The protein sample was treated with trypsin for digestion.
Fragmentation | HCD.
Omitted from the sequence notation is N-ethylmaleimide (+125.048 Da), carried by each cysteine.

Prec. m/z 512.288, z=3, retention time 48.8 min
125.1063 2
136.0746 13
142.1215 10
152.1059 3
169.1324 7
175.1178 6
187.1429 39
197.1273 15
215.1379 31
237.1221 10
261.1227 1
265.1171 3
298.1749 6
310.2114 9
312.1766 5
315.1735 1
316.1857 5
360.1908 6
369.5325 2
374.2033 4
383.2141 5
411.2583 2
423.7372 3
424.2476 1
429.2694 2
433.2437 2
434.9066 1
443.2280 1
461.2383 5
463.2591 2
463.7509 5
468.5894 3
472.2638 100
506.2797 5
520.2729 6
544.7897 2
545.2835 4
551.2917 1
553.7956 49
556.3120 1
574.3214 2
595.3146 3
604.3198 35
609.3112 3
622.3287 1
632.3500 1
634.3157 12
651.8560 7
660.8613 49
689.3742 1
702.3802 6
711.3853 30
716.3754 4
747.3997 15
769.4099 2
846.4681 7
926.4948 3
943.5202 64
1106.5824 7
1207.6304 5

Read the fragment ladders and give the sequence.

Converting the precursor at m/z 512.288 (3+) to neutral mass gives 1533.842 Da.

y ions, from the C-terminus, starting at water plus a proton (19.018):
y1 175.1178: +156.1000 = R
y2 312.1766: +137.0588 = H
y3 383.2141: +71.0375 = A
y4 520.2729: +137.0588 = H
y5 634.3157: +114.0428 = N
y6 747.3997: +113.0840 = L/I
y7 846.4681: +99.0684 = V
y8 943.5202: +97.0521 = P
y9 1106.5824: +163.0622 = Y
y10 1207.6304: +101.0480 = T
Delta mass, final y ion to intact peptide (MH+): 327.22 = unidentified residues

b ladder, read from the N-terminal end, beginning with a proton (1.007):
b2 215.1379: +214.1306 = a gap, perhaps L/I + T
b4 429.2694: +214.1315 = a gap, perhaps L/I + T

Across the two ladders, b 215.1379 to the complement of y 1207.6304: 113.09 = L/I

Reading, N- to C-terminus: (214.1306 Da)LTYPVLNHAHR (unresolved stretches are given as masses). L is written for L/I.

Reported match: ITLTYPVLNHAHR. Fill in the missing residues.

214.1306: IT, 214.132 by calculation
The whole peptide comes to 1533.842 Da, against 1533.842 measured.

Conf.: 99%
Assigned peaks:
  136.0746 immonium Y
  175.1178 y1
  187.1429 a2
  197.1273 b2-H2O
  215.1379 b2
  237.1221 int. TY-CO
  261.1227 int. YP
  265.1171 int. TY
  298.1749 int. TLT-H2O
  310.2114 b3-H2O
  312.1766 y2
  316.1857 int. TLT
  360.1908 int. YPV
  374.2033 y6 2+
  383.2141 y3
  411.2583 b4-H2O
  423.7372 y7 2+
  429.2694 b4
  461.2383 int. TYPV
  463.7509 y8-NH3 2+
  472.2638 y8 2+
  506.2797 precursor-H2O 3+
  520.2729 y4
  545.2835 y9-NH3 2+
  553.7956 y9 2+
  574.3214 b5-H2O
  595.3146 y10-H2O 2+
  604.3198 y10 2+
  632.3500 int. PVLNHA
  634.3157 y5
  651.8560 y11-H2O 2+
  660.8613 y11 2+
  702.3802 y12-H2O 2+
  711.3853 y12 2+
  747.3997 y6
  846.4681 y7
  926.4948 y8-NH3
  943.5202 y8
  1106.5824 y9
  1207.6304 y10